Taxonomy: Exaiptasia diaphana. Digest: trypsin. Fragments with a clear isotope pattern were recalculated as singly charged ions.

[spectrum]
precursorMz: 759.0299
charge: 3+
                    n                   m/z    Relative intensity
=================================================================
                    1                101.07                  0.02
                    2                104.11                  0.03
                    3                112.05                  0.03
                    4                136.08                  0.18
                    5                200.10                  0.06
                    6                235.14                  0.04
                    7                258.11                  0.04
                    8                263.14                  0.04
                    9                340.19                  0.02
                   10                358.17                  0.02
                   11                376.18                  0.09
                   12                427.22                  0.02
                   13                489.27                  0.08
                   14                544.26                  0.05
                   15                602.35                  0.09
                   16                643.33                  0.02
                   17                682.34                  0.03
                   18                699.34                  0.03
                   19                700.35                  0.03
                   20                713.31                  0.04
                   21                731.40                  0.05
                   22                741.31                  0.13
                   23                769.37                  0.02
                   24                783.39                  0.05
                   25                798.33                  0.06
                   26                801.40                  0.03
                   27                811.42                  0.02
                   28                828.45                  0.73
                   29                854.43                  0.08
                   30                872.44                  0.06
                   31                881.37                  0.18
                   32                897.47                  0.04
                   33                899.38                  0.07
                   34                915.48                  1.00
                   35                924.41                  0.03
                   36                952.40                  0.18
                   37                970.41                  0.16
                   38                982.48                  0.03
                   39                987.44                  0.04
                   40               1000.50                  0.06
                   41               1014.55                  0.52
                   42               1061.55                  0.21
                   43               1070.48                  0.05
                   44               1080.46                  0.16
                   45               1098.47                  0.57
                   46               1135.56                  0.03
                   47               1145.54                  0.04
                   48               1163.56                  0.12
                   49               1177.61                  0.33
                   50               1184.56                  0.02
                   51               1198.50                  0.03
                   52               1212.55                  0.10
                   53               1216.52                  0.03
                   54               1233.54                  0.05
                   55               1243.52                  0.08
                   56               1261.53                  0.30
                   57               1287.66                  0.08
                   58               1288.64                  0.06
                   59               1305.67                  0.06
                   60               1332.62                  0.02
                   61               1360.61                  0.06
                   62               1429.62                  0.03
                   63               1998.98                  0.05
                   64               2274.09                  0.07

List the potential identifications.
{"GRNS(+79.97)FVGTAQYVSPELLNDK": "99%"}

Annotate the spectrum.
101.07 (immonium Q) | 136.08 (immonium Y) | 200.10 (AQ internal) | 340.19 (PEL internal) | 358.17 (y3-H2O) | 376.18 (y3) | 427.22 (SPEL internal) | 489.27 (y4) | 544.26 (b5-H3PO4) | 602.35 (y5) | 643.33 (b6-H3PO4) | 682.34 (PELLND internal) | 700.35 (b7-H3PO4) | 713.31 (a6) | 731.40 (y6) | 741.31 (b6) | 798.33 (b7) | 801.40 (b8-H3PO4) | 811.42 (y7-NH3) | 828.45 (y7) | 872.44 (b9-H3PO4) | 881.37 (b8-H2O) | 897.47 (y8-H2O) | 899.38 (b8) | 915.48 (y8) | 952.40 (b9-H2O) | 970.41 (b9) | 982.48 (y18-H3PO4^2) | 1000.50 (b10-H3PO4) | 1014.55 (y9) | 1070.48 (a10) | 1080.46 (b10-H2O) | 1098.47 (b10) | 1163.56 (b11-H3PO4) | 1177.61 (y10) | 1233.54 (a11) | 1243.52 (b11-H2O) | 1261.53 (b11) | 1287.66 (y11-H2O) | 1288.64 (y11-NH3) | 1305.67 (y11) | 1360.61 (b12) | 1429.62 (b13-H2O)

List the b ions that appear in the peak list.
b6, b7, b8, b9, b10, b11 and b12.